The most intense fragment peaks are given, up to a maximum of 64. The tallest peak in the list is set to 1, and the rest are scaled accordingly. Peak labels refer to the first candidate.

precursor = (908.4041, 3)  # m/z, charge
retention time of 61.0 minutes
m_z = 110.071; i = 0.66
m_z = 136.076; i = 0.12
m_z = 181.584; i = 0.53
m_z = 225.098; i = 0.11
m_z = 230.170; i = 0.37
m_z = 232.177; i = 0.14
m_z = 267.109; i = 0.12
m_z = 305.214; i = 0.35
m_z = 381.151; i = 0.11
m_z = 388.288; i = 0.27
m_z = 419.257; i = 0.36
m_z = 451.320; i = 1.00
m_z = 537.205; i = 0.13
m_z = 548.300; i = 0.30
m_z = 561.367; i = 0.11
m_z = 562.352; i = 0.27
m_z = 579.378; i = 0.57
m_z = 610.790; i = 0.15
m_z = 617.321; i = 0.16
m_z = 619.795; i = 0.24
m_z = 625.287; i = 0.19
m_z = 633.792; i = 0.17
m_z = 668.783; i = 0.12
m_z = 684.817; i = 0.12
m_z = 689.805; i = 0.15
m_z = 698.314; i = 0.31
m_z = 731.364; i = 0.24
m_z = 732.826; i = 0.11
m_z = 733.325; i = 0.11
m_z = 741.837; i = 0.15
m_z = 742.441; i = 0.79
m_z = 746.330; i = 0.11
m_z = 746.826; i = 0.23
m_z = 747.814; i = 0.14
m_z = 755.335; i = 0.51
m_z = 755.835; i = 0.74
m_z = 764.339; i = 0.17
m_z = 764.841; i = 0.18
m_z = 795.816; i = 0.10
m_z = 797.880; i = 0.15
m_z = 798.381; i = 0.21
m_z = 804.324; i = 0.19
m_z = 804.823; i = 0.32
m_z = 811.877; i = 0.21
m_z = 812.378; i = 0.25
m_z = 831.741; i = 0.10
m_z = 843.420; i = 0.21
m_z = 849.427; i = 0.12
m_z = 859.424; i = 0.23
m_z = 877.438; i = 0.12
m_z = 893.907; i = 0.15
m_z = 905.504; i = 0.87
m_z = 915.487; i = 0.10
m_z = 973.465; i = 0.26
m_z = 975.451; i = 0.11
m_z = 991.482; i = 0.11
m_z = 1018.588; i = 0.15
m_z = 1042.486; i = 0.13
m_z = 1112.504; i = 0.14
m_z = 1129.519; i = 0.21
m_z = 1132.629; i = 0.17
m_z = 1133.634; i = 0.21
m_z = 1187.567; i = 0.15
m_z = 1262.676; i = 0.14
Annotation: 451.320 y1, 579.378 y2, 742.441 y3, 905.504 y4, 1018.588 y5, 1132.629 y6, 419.257 b1, 548.300 b2, 561.367 y2-H2O, 562.352 y2-NH3, 617.321 b3-H3PO4, 731.364 b4-H3PO4, 859.424 b5-H3PO4, 973.465 b6-H3PO4, 804.324 b11-H3PO4++, 267.109 HE internal, 381.151 HEN internal, 110.071 immonium H, 136.076 immonium Y, 305.214 tag ion, 804.823 b11-H3PO4++ isotope, 1133.634 y6 isotope
Putative peptide: [TMTpro]-NES[Phospho]NQNSS[Phospho]HENIYYQK[TMTpro]
Certainty: 0.45
Alternatives: [TMTpro]-NES[Phospho]NQNS[Phospho]SHENIYYQK[TMTpro] (confidence 0.30); [TMTpro]-NESNQNS[Phospho]S[Phospho]HENIYYQK[TMTpro] (confidence 0.20)
Too few site-determining ions to place the modification firmly.
Organism: Plasmodium falciparum

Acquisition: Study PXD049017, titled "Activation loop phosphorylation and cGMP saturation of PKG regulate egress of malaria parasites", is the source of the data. The sample was prepared from Plasmodium falciparum 3D7. Protease: trypsin. Fragmentation: HCD; instrument: Orbitrap Eclipse.